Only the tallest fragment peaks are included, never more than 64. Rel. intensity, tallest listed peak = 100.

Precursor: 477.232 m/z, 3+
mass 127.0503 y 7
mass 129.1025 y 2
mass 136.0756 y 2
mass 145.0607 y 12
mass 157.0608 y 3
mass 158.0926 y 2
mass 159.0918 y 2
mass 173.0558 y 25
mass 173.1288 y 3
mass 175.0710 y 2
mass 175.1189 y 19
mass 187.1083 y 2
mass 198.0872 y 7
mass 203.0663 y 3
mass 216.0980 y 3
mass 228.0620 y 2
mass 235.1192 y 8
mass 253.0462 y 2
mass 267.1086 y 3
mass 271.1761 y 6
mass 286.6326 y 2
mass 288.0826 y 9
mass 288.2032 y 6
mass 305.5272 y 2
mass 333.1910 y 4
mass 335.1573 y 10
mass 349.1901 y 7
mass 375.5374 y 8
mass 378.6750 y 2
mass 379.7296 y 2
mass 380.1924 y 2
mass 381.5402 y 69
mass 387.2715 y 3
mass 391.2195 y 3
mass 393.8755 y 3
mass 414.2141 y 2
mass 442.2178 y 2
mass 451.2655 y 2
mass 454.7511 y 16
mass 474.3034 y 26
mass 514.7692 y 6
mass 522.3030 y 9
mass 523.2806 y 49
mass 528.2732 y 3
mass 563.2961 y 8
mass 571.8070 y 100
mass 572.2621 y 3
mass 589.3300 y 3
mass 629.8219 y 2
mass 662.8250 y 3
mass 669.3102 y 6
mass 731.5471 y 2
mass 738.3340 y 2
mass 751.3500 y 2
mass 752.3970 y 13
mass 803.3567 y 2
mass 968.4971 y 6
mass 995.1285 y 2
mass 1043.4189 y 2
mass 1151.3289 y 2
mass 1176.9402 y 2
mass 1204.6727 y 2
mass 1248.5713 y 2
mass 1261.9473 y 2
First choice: DGDPHRYDSVIR (0.99)
Elemental formula: C60H92N20O21 | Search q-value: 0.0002 | Source protein: Ribulose-phosphate 3-epimerase (rpe, A0A2K8UCW4) | Species: Candidatus Thiodictyon | Measured neutral mass: 1428.674 Da
Peak labels: 136.0756 (immonium Y), 145.0607 (a2), 158.0926 (y1-NH3), 173.0558 (b2), 175.0710 (int DS-CO), 175.1189 (y1), 187.1083 (int SV), 203.0663 (int DS), 235.1192 (int PH), 271.1761 (y2-NH3), 288.0826 (b3), 288.2032 (y2), 381.5402 (y9^3), 387.2715 (y3), 391.2195 (int PHR), 454.7511 (y7^2), 474.3034 (y4), 514.7692 (y8-NH3^2), 523.2806 (y8^2), 563.2961 (y9-NH3^2), 571.8070 (y9^2), 572.2621 (int HRYD), 589.3300 (y5), 669.3102 (int PHRYD), 752.3970 (y6), 1043.4189 (b9)

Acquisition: Species sampled: Candidatus Thiodictyon syntrophicum str. Cad16. Recorded for this sample: strain: Cad16T; genome: GCA_002813775.1; material: cells from in situ dialysis bag culture; medium: autotrophic Pfennig's medium II; setting: Lake Cadagno chemocline, in situ. The proteins underwent trypsin digestion. Acquisition: HCD on Q Exactive.